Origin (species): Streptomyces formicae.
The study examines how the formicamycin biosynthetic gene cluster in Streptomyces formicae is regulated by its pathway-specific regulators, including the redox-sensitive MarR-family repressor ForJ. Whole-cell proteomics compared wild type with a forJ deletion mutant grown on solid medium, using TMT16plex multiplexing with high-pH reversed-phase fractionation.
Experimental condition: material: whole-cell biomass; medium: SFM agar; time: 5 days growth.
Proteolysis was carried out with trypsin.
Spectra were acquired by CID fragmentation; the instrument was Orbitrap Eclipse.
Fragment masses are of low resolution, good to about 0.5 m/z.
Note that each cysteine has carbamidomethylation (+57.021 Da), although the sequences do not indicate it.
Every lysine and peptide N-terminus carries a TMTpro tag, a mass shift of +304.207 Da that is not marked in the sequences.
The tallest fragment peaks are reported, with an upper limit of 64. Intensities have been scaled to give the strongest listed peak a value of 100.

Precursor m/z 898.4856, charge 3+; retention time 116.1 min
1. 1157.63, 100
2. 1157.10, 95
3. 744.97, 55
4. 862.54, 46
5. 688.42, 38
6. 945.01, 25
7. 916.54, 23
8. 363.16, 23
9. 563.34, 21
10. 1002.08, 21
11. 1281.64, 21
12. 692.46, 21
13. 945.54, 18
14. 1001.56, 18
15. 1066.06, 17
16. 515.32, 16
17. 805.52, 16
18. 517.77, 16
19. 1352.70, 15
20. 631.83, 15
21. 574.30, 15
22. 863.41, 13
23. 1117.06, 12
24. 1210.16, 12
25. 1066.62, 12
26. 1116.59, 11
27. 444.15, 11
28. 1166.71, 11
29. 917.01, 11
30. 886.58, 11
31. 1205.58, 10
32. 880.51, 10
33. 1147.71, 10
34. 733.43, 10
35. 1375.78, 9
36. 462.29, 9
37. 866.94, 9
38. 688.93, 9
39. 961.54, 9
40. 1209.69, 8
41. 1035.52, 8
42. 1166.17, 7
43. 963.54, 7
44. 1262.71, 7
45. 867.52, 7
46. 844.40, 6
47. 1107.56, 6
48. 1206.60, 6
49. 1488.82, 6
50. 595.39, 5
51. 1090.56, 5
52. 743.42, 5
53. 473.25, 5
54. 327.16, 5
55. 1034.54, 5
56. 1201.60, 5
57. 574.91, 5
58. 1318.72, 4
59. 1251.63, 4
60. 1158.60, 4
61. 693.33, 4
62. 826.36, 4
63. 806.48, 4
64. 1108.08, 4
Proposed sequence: ETVVTEALDLLDEVGLETVSTR
P(correct): 99%
Theoretical neutral mass: 2692.4343 Da; Precursor error: +0.2 ppm; Intensity explained: 58%; From protein: Transcriptional regulator, TetR family (KY5_7556c, A0A291QM63); Order not fixed by the main ion series: E1-V4, T5-E6, T21-R22
What each peak is: 363.16 [y3]; 462.29 [y4]; 563.34 [y5]; 688.42 [b10++]; 692.46 [y6]; 693.33 [y6 isotope]; 733.43 [b4]; 744.97 [b11++]; 805.52 [y7]; 806.48 [y7 isotope]; 862.54 [y8]; 863.41 [y8 isotope]; 866.94 [b13++]; 916.54 [b14++]; 945.01 [b15++]; 961.54 [y9]; 963.54 [b6]; 1001.56 [b16++]; 1034.54 [b7]; 1066.06 [b17++]; 1090.56 [y10]; 1107.56 [b18-H2O++]; 1117.06 [b18++]; 1147.71 [b8]; 1157.10 [b19-H2O++]; 1166.17 [b19++]; 1205.58 [y11]; 1206.60 [y11 isotope]; 1209.69 [b20++]; 1262.71 [b9]; 1318.72 [y12]; 1375.78 [b10]; 1488.82 [b11]